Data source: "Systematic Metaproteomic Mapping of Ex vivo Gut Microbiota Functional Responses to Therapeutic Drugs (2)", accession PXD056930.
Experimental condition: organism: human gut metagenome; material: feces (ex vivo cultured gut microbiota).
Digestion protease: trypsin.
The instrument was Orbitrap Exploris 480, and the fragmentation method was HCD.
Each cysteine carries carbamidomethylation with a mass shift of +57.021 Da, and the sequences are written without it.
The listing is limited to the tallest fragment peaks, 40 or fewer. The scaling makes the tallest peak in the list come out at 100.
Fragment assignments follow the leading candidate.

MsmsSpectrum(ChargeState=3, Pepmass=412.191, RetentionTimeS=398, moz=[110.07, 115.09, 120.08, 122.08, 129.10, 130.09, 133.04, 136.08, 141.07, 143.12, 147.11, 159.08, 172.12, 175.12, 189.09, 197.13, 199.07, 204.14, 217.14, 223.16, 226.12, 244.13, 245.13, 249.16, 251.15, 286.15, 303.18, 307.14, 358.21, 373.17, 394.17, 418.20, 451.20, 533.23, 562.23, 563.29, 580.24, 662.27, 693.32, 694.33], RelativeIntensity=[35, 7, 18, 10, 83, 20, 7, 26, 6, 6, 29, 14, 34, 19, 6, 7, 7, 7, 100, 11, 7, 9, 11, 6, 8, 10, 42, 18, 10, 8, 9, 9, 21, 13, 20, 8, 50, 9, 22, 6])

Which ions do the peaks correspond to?
175.12 y1, 303.18 y2, 418.20 y3, 533.23 y4, 662.27 y5, 244.13 b2, 373.17 b3, 286.15 y2-NH3, 226.12 b2-H2O

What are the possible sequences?
1) DKEISEDDQR, probability 0.99

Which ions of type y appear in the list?
y1, y2, y3, y4 and y5.

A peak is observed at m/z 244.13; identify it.
m/z: 244.13 | Ion: b2 | Description: the first 2 residues (DK), charge 1+

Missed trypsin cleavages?
After K2; 1 in total.

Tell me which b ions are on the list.
b2 and b3.